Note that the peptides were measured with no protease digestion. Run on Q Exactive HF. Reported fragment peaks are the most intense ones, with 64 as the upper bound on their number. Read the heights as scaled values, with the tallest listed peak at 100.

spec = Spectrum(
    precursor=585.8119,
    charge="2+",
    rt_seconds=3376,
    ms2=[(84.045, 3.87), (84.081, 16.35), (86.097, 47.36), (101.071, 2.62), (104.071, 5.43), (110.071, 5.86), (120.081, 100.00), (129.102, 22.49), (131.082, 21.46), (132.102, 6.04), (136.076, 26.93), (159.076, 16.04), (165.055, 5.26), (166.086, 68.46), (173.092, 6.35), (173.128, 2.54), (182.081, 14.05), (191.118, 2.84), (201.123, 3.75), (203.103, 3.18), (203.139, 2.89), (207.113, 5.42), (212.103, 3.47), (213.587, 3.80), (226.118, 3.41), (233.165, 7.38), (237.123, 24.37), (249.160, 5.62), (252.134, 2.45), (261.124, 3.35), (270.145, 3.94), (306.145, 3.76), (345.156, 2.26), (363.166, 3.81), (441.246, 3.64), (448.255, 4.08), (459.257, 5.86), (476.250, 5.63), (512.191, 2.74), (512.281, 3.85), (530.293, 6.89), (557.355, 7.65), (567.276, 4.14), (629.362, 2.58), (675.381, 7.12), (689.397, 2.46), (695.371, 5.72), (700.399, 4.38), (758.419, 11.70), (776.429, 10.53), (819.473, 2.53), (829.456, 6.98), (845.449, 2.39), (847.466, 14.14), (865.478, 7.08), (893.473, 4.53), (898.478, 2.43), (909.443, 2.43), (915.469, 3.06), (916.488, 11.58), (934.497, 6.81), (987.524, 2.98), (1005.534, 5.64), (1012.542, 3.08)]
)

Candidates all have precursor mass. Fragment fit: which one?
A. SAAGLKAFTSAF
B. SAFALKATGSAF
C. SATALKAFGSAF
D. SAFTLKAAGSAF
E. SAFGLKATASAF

Best fit: E
Series b and y, matched ions: 7 for A, 10 for B, 7 for C, 9 for D and 15 for E.

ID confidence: 99%
Annotation: 84.081 imm K-NH3, 86.097 imm L/I, 120.081 imm F, 131.082 a2+, 159.076 b2+, 166.086 y1+, 173.092 internal AT, 237.123 y2+, 306.145 b3+, 345.156 b4-H2O+, 363.166 b4+, 448.255 a5+, 476.250 b5+, 567.276 y6+, 675.381 b7+, 695.371 y7+, 758.419 b8-H2O+, 776.429 b8+, 819.473 a9+, 829.456 b9-H2O+, 847.466 b9+, 865.478 y9+, 916.488 b10-H2O+, 934.497 b10+, 987.524 b11-H2O+, 1005.534 b11+, 1012.542 y10+